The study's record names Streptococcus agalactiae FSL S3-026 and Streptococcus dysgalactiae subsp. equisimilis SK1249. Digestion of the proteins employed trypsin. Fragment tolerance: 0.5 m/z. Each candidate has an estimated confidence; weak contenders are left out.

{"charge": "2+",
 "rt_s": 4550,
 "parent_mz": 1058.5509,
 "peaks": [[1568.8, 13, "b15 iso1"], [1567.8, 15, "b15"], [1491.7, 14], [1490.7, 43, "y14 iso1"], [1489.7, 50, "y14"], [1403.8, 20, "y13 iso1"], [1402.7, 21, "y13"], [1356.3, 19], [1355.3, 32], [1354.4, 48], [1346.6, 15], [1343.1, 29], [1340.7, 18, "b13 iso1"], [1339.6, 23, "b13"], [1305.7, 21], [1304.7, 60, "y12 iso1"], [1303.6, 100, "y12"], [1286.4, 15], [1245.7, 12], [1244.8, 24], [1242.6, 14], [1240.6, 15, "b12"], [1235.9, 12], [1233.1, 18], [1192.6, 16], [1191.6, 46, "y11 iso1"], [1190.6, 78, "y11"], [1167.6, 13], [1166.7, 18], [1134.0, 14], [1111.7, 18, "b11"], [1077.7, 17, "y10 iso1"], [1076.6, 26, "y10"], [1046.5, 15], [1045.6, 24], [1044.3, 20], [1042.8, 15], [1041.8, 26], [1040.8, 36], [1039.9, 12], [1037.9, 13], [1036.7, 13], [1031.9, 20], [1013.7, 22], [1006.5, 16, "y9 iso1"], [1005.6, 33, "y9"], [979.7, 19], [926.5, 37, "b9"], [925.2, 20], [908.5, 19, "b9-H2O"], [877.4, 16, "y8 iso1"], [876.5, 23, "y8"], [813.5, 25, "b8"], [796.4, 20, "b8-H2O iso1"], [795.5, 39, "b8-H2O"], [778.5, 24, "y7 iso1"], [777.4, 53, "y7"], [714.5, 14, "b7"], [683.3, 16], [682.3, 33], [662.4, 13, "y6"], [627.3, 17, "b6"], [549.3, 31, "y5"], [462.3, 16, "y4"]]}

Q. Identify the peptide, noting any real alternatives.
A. EALEAISVINAEVDISDVTK
Probability correct: 0.99

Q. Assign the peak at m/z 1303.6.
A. m/z 1303.6, ion y12, the last 12 residues (INAEVDISDVTK), charge 1+.

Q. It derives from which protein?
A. YbbR-like domain-containing protein (AX245_04555, A0A853P4P8, Streptococcus agalactiae), residues 271 to 290; number of other genes with the same peptide: 2.

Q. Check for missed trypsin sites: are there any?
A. None.

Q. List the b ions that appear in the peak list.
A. b6, b7, b8, b9, b11, b12, b13 and b15.